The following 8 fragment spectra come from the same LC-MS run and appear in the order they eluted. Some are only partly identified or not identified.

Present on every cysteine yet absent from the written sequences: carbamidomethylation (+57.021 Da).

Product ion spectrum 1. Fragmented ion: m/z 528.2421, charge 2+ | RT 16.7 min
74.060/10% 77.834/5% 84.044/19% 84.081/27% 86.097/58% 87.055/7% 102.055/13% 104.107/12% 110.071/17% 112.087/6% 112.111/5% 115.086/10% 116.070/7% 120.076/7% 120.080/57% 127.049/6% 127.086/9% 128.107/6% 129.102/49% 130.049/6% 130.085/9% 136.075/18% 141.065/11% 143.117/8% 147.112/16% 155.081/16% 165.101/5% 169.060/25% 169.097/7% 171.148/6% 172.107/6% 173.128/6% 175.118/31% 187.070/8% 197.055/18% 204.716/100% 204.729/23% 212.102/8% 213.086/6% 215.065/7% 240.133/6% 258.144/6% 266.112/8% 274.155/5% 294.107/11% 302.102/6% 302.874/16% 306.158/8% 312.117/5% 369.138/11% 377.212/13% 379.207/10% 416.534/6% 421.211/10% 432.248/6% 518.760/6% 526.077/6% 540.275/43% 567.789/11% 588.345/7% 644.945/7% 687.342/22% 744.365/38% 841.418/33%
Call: [+42.0106]-DGPGFYTTR
Probability: 0.85
Other possibilities: other (0.15)
Error: -2.2 ppm; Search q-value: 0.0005; Taxon: Mus musculus
Interpreted peaks: imm T at 74.060 | imm R-NH3 at 112.087 | imm F at 120.080 | a(1) at 130.049 | imm Y at 136.075 | y(1) at 175.118 | a(2) at 187.070 | b(2)-H2O at 197.055 | internal-GPG at 212.102 | b(2) at 215.065 | b(3)-H2O at 294.107 | b(3) at 312.117 | b(4) at 369.138 | y(3) at 377.212 | y(7)++ at 421.211 | y(4) at 540.275 | y(5) at 687.342 | y(6) at 744.365 | y(7) at 841.418

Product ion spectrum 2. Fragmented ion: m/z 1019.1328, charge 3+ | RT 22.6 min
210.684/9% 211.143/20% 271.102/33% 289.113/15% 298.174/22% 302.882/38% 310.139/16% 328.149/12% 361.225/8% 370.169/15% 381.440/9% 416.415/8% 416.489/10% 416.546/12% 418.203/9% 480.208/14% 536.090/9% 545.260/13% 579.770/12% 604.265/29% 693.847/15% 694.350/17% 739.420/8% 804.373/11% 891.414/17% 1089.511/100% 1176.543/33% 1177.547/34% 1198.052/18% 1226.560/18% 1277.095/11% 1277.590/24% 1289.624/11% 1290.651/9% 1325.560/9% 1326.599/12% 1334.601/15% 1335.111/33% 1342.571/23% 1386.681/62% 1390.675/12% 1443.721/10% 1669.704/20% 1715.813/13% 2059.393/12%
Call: SNSVDTGPSSSLSTPTEPLSPTSSLGEERN with a sodium ion in place of a proton (+21.982 Da); the site is not settled
Probability: 0.40
Other possibilities: other (0.60)
Interpreted peaks: internal-PL at 211.143 | b(3)-H2O at 271.102 | b(3) at 289.113 | internal-PLS at 298.174 | b(4)-H2O at 370.169 | y(3) at 418.203 | y(10)++ at 545.260 | y(11)-H2O++ at 579.770 | y(13)++ at 693.847 | y(13)++ isotope at 694.350 | y(7) at 804.373 | y(8) at 891.414 | y(10) at 1089.511 | y(11) at 1176.543 | y(11) isotope at 1177.547 | y(23)++ at 1198.052 | y(24)++ at 1226.560 | y(25)++ at 1277.095 | y(25)++ isotope at 1277.590 | y(12) at 1289.624 | y(26)++ at 1334.601 | y(26)++ isotope at 1335.111 | y(13) at 1386.681 | b(17) at 1669.704

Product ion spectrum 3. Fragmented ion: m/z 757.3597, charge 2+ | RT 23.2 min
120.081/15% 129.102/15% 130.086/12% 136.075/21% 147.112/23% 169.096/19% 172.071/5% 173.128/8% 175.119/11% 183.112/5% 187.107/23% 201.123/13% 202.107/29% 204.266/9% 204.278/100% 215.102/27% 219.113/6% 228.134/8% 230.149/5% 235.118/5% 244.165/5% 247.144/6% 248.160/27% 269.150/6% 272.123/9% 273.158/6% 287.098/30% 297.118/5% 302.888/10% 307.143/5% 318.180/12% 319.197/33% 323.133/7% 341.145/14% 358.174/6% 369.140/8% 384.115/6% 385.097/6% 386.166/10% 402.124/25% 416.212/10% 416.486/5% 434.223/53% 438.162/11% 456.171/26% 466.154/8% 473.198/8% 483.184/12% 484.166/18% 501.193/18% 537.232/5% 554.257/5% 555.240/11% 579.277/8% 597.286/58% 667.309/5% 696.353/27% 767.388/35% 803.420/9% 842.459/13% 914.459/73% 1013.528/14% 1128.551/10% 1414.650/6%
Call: VDGNDVFAVYN[+0.9840]ATK
Probability: 0.99
Other possibilities: none found
Error: -3.2 ppm; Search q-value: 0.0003; Taxon: Mus musculus
Interpreted peaks: imm F at 120.081 | y(1)-H2O at 129.102 | y(1)-NH3 at 130.086 | imm Y at 136.075 | y(1) at 147.112 | internal-GN at 172.071 | a(2) at 187.107 | b(2) at 215.102 | internal-FA at 219.113 | y(2)-H2O at 230.149 | internal-VF at 247.144 | y(2) at 248.160 | b(3) at 272.123 | internal-DGN at 287.098 | internal-VFA at 318.180 | y(3) at 319.197 | a(4) at 358.174 | b(4)-NH3 at 369.140 | b(4) at 386.166 | internal-DGND at 402.124 | y(4)-H2O at 416.212 | y(4) at 434.223 | a(5) at 473.198 | b(5)-H2O at 483.184 | b(5)-NH3 at 484.166 | b(5) at 501.193 | y(5)-H2O at 579.277 | y(5) at 597.286 | y(6) at 696.353 | y(7) at 767.388 | y(8) at 914.459 | y(9) at 1013.528 | y(10) at 1128.551 | y(13) at 1414.650

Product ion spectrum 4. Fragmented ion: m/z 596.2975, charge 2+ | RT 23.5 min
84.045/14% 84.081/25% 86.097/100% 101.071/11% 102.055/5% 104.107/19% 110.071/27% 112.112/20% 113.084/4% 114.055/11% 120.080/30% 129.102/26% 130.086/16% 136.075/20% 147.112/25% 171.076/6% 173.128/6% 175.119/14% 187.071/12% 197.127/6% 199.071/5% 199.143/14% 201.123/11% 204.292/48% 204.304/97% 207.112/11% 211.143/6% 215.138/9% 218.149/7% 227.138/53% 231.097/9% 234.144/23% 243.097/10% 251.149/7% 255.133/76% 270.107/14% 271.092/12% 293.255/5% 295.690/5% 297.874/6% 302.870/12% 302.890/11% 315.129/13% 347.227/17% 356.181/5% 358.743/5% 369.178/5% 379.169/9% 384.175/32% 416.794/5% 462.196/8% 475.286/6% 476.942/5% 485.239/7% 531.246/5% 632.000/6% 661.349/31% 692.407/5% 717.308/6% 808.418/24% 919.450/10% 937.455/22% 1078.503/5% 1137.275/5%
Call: [+26.0157]-LDEFGEQLSK
Probability: 0.65
Other possibilities: other (0.35)
Interpreted peaks: imm E-H2O at 84.045 | imm K-NH3 at 84.081 | imm L/I at 86.097 | imm Q at 101.071 | imm E at 102.055 | a(1) at 112.112 | imm F at 120.080 | y(1)-H2O at 129.102 | y(1)-NH3 at 130.086 | y(1) at 147.112 | internal-LS-CO at 173.128 | internal-GE at 187.071 | internal-LS at 201.123 | a(2) at 227.138 | y(2) at 234.144 | b(2) at 255.133 | internal-GEQ at 315.129 | y(3) at 347.227 | a(3) at 356.181 | b(3) at 384.175 | internal-FGEQ at 462.196 | y(4) at 475.286 | b(4) at 531.246 | y(6) at 661.349 | b(6) at 717.308 | y(7) at 808.418 | y(8)-H2O at 919.450 | y(8) at 937.455

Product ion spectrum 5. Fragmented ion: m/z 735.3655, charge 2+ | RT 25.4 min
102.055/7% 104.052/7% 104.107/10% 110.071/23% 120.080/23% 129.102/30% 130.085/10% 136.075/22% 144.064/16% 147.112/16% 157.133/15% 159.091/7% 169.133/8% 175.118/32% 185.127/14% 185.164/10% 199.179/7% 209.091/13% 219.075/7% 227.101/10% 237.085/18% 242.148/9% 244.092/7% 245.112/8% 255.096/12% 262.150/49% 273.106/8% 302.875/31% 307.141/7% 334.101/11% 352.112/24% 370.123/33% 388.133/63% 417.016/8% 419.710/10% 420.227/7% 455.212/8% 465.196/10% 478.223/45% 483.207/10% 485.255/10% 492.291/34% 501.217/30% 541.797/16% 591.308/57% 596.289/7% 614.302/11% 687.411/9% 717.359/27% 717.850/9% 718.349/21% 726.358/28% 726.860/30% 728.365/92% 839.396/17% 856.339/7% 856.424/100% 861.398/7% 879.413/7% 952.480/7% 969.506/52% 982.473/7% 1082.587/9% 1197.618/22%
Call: [+42.0106]-ETDLLQHLSESR
Probability: 0.85
Other possibilities: other (0.15)
Error: +0.4 ppm; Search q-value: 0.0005; Taxon: Mus musculus
Interpreted peaks: imm E at 102.055 | imm H at 110.071 | a(1) at 144.064 | y(1) at 175.118 | internal-LQ at 242.148 | a(2) at 245.112 | b(2)-H2O at 255.096 | y(2) at 262.150 | b(2) at 273.106 | b(3)-H2O at 370.123 | b(3) at 388.133 | y(7)-H2O++ at 419.710 | y(4) at 478.223 | b(4)-H2O at 483.207 | y(8)++ at 485.255 | internal-LLQH at 492.291 | b(4) at 501.217 | y(9)++ at 541.797 | y(5) at 591.308 | b(5)-H2O at 596.289 | b(5) at 614.302 | precursor-H2O++ at 726.358 | precursor-H2O++ isotope at 726.860 | y(6) at 728.365 | y(7)-NH3 at 839.396 | y(7) at 856.424 | b(7)-H2O at 861.398 | b(7) at 879.413 | y(8)-NH3 at 952.480 | y(8) at 969.506 | y(9) at 1082.587 | y(10) at 1197.618

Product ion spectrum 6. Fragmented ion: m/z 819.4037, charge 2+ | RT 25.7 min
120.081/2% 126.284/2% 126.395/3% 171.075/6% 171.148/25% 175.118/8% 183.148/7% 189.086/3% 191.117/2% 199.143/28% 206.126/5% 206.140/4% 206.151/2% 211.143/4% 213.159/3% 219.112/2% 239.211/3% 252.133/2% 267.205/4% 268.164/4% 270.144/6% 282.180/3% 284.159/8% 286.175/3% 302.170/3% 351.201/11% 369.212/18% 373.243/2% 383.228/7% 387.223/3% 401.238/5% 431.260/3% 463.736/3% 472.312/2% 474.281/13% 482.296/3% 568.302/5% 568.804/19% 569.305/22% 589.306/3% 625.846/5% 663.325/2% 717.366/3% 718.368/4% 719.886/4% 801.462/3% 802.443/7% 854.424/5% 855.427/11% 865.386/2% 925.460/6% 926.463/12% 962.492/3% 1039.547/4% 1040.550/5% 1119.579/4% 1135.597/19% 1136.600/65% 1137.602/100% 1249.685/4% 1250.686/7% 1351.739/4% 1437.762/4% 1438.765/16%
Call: no peptide assigned

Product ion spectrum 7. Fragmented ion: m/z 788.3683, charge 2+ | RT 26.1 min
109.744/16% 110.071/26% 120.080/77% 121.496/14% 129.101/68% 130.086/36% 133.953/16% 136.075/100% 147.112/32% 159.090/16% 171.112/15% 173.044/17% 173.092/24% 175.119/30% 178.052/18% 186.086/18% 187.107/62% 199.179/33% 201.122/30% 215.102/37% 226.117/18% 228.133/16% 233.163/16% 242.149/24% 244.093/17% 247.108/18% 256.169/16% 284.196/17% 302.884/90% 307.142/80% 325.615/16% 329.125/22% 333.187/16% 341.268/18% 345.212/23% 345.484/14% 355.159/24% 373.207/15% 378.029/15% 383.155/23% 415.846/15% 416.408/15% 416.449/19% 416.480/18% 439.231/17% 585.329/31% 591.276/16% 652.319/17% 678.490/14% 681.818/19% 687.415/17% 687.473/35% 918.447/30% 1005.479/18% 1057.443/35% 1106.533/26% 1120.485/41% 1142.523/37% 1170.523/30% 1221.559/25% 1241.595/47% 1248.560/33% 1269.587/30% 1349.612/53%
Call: DVLQGTEEYLVCK and a sodium ion in place of a proton (+21.982 Da), position not fixed by the fragments
Probability: 0.90
Other possibilities: none found
Interpreted peaks: y(1)-H2O at 129.101 | y(1)-NH3 at 130.086 | imm Y at 136.075 | y(1) at 147.112 | a(2) at 187.107 | b(2) at 215.102 | y(2) at 307.142 | b(9) at 1057.443 | y(9) at 1120.485 | a(10) at 1142.523 | b(10) at 1170.523 | a(11) at 1241.595 | y(10) at 1248.560 | b(11) at 1269.587

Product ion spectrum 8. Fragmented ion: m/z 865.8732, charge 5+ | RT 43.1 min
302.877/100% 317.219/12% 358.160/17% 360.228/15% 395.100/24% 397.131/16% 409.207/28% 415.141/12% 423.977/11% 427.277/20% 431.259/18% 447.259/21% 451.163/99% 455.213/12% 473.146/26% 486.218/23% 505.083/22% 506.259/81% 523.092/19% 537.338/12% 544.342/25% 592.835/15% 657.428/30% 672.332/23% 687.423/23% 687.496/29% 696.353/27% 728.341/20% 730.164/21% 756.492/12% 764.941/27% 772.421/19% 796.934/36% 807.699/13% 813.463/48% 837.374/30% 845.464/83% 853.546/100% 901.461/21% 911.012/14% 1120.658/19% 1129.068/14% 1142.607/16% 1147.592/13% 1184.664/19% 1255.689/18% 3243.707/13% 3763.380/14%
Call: VFLSPDLELQLQNVVQELDLEIVPPPVDPSM[+15.9949]PVILNIGK picked at isotope +1
Probability: 0.80
Other possibilities: VFLSPDLELQLQNVVQELDLEIVPPPVDP[+15.9949]SMPVILNIGK picked at isotope +1 (0.05); other (0.15)
Same sequence; the site is what is uncertain.
Taxon: Mus musculus
Interpreted peaks (top candidate): y(3) at 317.219 | internal-DLE at 358.160 | b(3) at 360.228 | internal-PPVD at 409.207 | y(8)++ at 427.277 | y(4) at 431.259 | b(4) at 447.259 | internal-PDLE at 455.213 | internal-QELD at 486.218 | internal-PPPVD at 506.259 | internal-PVILN at 537.338 | y(5) at 544.342 | y(11)++ at 592.835 | y(6) at 657.428 | internal-PDLELQ at 696.353 | y(7) at 756.492 | y(15)-CH4SO++ at 764.941 | b(7) at 772.421 | y(15)++ at 796.934 | y(16)-CH4SO++ at 813.463 | y(16)++ at 845.464 | y(8) at 853.546 | b(8) at 901.461 | b(10) at 1142.607 | y(11) at 1184.664 | b(11) at 1255.689

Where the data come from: Sample: Mus musculus. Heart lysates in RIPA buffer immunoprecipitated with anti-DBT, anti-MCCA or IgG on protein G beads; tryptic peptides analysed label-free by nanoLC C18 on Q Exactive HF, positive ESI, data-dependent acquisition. The sample: genotype: wild type; treatment: anti-DBT antibody pull-down. Digestion of the proteins employed trypsin. Acquired with HCD fragmentation.